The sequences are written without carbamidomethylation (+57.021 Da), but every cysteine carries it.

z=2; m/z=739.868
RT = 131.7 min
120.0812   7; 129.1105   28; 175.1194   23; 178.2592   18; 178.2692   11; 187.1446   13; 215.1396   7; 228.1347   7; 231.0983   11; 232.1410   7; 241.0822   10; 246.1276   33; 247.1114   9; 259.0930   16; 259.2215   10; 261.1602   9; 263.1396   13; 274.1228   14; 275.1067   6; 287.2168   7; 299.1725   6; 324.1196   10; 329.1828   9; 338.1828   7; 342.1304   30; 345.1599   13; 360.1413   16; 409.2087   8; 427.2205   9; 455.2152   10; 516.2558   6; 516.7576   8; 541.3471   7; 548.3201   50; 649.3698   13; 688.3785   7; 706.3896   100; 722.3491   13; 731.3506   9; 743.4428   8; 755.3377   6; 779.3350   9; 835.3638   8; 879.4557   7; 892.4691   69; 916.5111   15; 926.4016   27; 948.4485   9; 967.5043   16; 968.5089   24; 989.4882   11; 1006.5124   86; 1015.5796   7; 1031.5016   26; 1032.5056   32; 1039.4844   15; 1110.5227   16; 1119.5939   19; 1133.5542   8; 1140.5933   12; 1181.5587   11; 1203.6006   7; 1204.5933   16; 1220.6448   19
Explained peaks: y1 at 175.1194; y2 at 338.1828; y4 at 548.3201; y5 at 649.3698; y6 at 706.3896; y7 at 892.4691; y8 at 1006.5124; y9 at 1119.5939; y10 at 1220.6448; b2 at 259.0930; b3 at 360.1413; y6-H2O at 688.3785; y8-NH3 at 989.4882; b2-H2O at 241.0822; b3-H2O at 342.1304; b4-H2O at 455.2152; b6-H2O at 755.3377; a2 at 231.0983; precursor-NH3²⁺ at 731.3506; int TL-CO at 187.1446; int TL at 215.1396; int LN at 228.1347; int TLN at 329.1828
Leading candidate: EETLNWGTPLYR (prob. 99%)
Mods: none; Molecular formula: C67H99N17O21; Calculated mass: 1477.7201 Da; Protein: Hypothetical conserved protein (RHE_CH03841, Q2K3J8); Protein's organism: Rhizobium etli; Neutral mass: 1477.721 Da; Residues whose order the peaks leave open: P9-L10

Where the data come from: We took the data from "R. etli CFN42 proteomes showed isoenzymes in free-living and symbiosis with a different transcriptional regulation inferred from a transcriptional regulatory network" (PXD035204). Species of origin: Rhizobium etli CFN 42. Sample conditions: strain: CFN42; material: free-living cells; setting: free-living culture; time: 6 h growth; medium: minimal medium with ammonium chloride and succinate. The proteins were cleaved with trypsin. The spectra come from LTQ, and fragmentation was by HCD.